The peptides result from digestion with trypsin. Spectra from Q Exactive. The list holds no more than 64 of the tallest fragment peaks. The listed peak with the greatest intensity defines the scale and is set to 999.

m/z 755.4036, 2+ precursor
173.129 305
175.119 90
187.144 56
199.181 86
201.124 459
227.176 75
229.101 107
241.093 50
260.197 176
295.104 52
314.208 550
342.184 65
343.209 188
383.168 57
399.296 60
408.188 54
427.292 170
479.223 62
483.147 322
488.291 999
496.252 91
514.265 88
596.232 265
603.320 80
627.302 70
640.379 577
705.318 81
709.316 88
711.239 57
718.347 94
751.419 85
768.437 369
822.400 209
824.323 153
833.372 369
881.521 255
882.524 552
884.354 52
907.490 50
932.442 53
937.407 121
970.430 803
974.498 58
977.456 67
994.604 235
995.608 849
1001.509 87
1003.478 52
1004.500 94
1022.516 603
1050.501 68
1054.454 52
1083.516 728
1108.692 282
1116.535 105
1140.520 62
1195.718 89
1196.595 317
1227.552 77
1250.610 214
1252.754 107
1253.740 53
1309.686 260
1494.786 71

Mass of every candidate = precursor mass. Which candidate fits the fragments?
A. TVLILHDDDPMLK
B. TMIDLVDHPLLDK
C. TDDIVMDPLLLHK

Best fit: A
Matched ions (b and y): 15 for A, 1 for B and 0 for C.

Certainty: 0.99
Explained peaks:
260.197 y_2+ +LK
488.291 y_4+ +PM
603.320 y_5+ +D
718.347 y_6+ +D
833.372 y_7+ +D
970.430 y_8+ +H
1083.516 y_9+ +L
1196.595 y_10+ +I
1309.686 y_11+ +L
201.124 b_2+ +TV
314.208 b_3+ +L
427.292 b_4+ +I
907.490 b_8+
1022.516 b_9+ +D
1250.610 b_11+ +PM
408.188 y_7-H2O++
1004.500 b_9-H2O+
173.129 a_2+
399.296 a_4+
199.181 internal-LI-CO
227.176 internal-LI
229.101 internal-PM
342.184 internal-PML
483.147 internal-HDDD
Probable co-eluting peptide: AANGSILIQPSIPAR (2+), giving y_1+ 175.119, y_3+ 343.209, b_6+ 514.265, y_6+ 640.379, y_7+ 768.437, y_8+ 881.521, y_9+ 994.604